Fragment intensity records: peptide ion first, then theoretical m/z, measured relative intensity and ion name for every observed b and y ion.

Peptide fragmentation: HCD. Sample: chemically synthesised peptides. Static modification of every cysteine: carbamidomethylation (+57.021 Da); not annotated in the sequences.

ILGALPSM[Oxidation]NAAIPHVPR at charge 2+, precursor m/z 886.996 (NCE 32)
175.119   50 <y1>
227.175   100 <b2>
272.172   320 <y2>
284.197   180 <b3>
355.234   560 <b4>
371.240   50 <y3>
468.318   30 <b5>
508.299   20 <y4>
605.352   1000 <y5>
653.340   290 <y12(2+)>
709.882   90 <y13(2+)>
718.436   90 <y6>
789.473   120 <y7>
860.510   30 <y8>
974.553   80 <y9>
1055.555   20 <b11>
1121.588   20 <y10>
1168.639   20 <b12>
1208.620   30 <y11>
1305.673   470 <y12>

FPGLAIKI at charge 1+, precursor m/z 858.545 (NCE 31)
245.128   100 <b2>
260.197   290 <y2>
302.150   230 <b3>
373.281   110 <y3>
415.234   220 <b4>
444.318   170 <y4>
486.271   1000 <b5>
557.402   50 <y5>
599.355   650 <b6>
614.424   110 <y6>
711.476   210 <y7>
727.450   300 <b7>

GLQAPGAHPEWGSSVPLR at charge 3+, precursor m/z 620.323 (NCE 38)
171.113   170 <b2>
175.119   130 <y1>
299.171   190 <b3>
370.208   30 <b4>
385.256   170 <y3>
484.324   30 <y4>
564.296   30 <y10(2+)>
571.356   50 <y5>
632.825   50 <y11(2+)>
658.388   60 <y6>
696.855   30 <y13(2+)>
715.410   170 <y7>
745.381   200 <y14(2+)>
780.900   40 <y15(2+)>
901.489   250 <y8>
1030.532   100 <y9>
1127.584   1000 <y10>
1264.643   40 <y11>
1392.702   10 <y13>

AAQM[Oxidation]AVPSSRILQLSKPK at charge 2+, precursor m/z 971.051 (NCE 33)
143.081   63 <b2>
147.113   152 <y1>
244.166   1000 <y2>
271.140   291 <b3>
372.261   165 <y3>
418.175   215 <b4>
459.293   127 <y4>
489.213   430 <b5>
572.377   38 <y5>
588.281   177 <b6>
677.414   101 <y12(2+)>
685.366   38 <b13(2+)>
726.948   51 <y13(2+)>
741.909   51 <b14(2+)>
762.467   51 <y14(2+)>
849.472   25 <b16(2+)>
897.998   63 <b17(2+)>
900.014   38 <y16(2+)>
935.533   51 <y17(2+)>
1241.667   76 <b12>
1256.769   38 <y11>
1353.821   899 <y12>
1369.726   76 <b13>
1452.890   101 <y13>
1482.810   114 <b14>
1523.927   139 <y14>
1569.842   101 <b15>
1697.937   152 <b16>

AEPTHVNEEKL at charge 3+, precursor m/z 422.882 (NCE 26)
132.102   40 <y1>
201.087   380 <b2>
260.197   90 <y2>
318.161   30 <b6(2+)>
389.239   50 <y3>
434.730   200 <y7(2+)>
485.254   140 <y8(2+)>
518.282   20 <y4>
533.780   1000 <y9(2+)>
598.301   10 <y10(2+)>
632.325   100 <y5>
731.393   90 <y6>
868.452   140 <y7>
969.500   50 <y8>

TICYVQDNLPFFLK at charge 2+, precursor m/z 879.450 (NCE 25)
147.113   130 <y1>
215.139   230 <b2>
260.197   200 <y2>
375.170   510 <b3>
407.265   150 <y3>
538.233   240 <b4>
554.334   50 <y4>
561.303   10 <y9(2+)>
610.837   30 <y10(2+)>
637.301   130 <b5>
651.386   1000 <y5>
692.369   20 <y11(2+)>
764.471   110 <y6>
765.360   40 <b6>
772.384   710 <y12(2+)>
828.926   30 <y13(2+)>
878.513   170 <y7>
880.387   30 <b7>
993.540   430 <y8>
1107.514   210 <b9>
1121.599   930 <y9>
1220.667   620 <y10>
1351.635   20 <b11>
1383.731   440 <y11>
1498.703   30 <b12>
1543.761   330 <y12>
1611.788   20 <b13>

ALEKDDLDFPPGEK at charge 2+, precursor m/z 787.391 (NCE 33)
147.113   90 <y1>
185.128   210 <b2>
276.155   30 <y2>
314.171   40 <b3>
333.177   70 <y3>
430.230   370 <y4>
527.282   1000 <y5>
557.293   70 <b5>
630.809   110 <y11(2+)>
672.320   90 <b6>
674.351   430 <y6>
695.330   70 <y12(2+)>
751.872   30 <y13(2+)>
785.404   40 <b7>
789.378   120 <y7>
900.431   140 <b8>
902.462   80 <y8>
1017.489   130 <y9>
1047.499   110 <b9>
1132.516   220 <y10>
1144.552   30 <b10>
1260.611   90 <y11>
1389.653   60 <y12>

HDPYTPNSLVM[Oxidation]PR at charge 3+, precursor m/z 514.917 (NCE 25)
175.119   20 <y1>
253.093   370 <b2>
259.641   70 <y4(2+)>
272.172   130 <y2>
307.632   40 <b5(2+)>
316.183   30 <y5(2+)>
350.146   20 <b3>
356.158   20 <b6(2+)>
359.699   20 <y6(2+)>
413.180   30 <b7(2+)>
419.207   240 <y3>
465.247   700 <y8(2+)>
513.209   320 <b4>
515.771   90 <y9(2+)>
518.276   1000 <y4>
614.257   750 <b5>
631.360   240 <y5>
718.392   420 <y6>
825.353   110 <b7>
832.435   170 <y7>
912.385   110 <b8>
929.487   110 <y8>
1025.469   30 <b9>

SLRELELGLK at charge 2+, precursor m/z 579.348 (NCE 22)
147.113   770 <y1>
201.123   80 <b2>
260.197   340 <y2>
317.218   240 <y3>
357.224   70 <b3>
430.302   940 <y4>
449.753   110 <b8(2+)>
486.267   70 <b4>
506.295   120 <b9(2+)>
559.345   70 <y5>
728.394   1000 <b6>
801.472   100 <y7>
841.478   240 <b7>
1011.583   840 <b9>

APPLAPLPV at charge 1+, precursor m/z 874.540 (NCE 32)
169.097   70 <b2>
266.150   50 <b3>
328.223   90 <y3>
379.234   160 <b4>
425.276   1000 <y4>
450.271   220 <b5>
496.313   30 <y5>
547.324   50 <b6>
803.503   40 <y8>

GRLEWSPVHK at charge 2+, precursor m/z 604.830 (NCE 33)
147.113   230 <y1>
214.130   30 <b2>
284.172   400 <y2>
413.714   40 <b7(2+)>
456.257   70 <b4>
480.293   60 <y4>
531.778   100 <b9(2+)>
642.336   60 <b5>
729.368   220 <b6>
753.404   50 <y6>
826.421   50 <b7>
925.489   1000 <b8>
995.531   40 <y8>
1062.548   110 <b9>

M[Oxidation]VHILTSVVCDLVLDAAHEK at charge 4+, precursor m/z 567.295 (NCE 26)
147.113   20 <y1>
276.155   40 <y2>
305.673   30 <b5(2+)>
335.661   20 <y6(2+)>
356.197   50 <b6(2+)>
384.170   50 <b3>
392.203   90 <y7(2+)>
399.713   40 <b7(2+)>
413.214   60 <y3>
424.208   110 <y11(3+)>
441.738   70 <y8(2+)>
449.247   60 <b8(2+)>
457.231   280 <y12(3+)>
484.251   60 <y4>
490.254   60 <y13(3+)>
497.254   140 <b4>
498.280   70 <y9(2+)>
498.781   60 <b9(2+)>
552.947   30 <y15(3+)>
555.289   140 <y5>
555.793   130 <y10(2+)>
610.338   180 <b5>
635.808   880 <y11(2+)>
636.310   600 <b11(2+)>
670.315   280 <y6>
685.343   1000 <y12(2+)>
692.852   20 <b12(2+)>
711.386   120 <b6>
734.877   150 <y13(2+)>
778.393   190 <y14(2+)>
783.400   530 <y7>
798.418   250 <b7>
828.917   100 <y15(2+)>
882.468   240 <y8>
897.486   180 <b8>
995.552   70 <y9>
996.555   90 <b9>
1110.579   90 <y10>
1270.610   30 <y11>
1271.612   30 <b11>

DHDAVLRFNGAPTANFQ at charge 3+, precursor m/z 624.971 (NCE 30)
147.076   1000 <y1>
253.093   340 <b2>
294.145   380 <y2>
368.120   120 <b3>
439.157   100 <b4>
538.226   100 <b5>
563.275   190 <b10(2+)>
598.794   600 <b11(2+)>
647.320   70 <b12(2+)>
651.310   30 <b6>
677.325   50 <y6>
697.844   310 <b13(2+)>
733.363   190 <b14(2+)>
790.384   350 <b15(2+)>
807.411   90 <b7>
863.918   160 <b16(2+)>
954.479   40 <b8>
1196.581   370 <b11>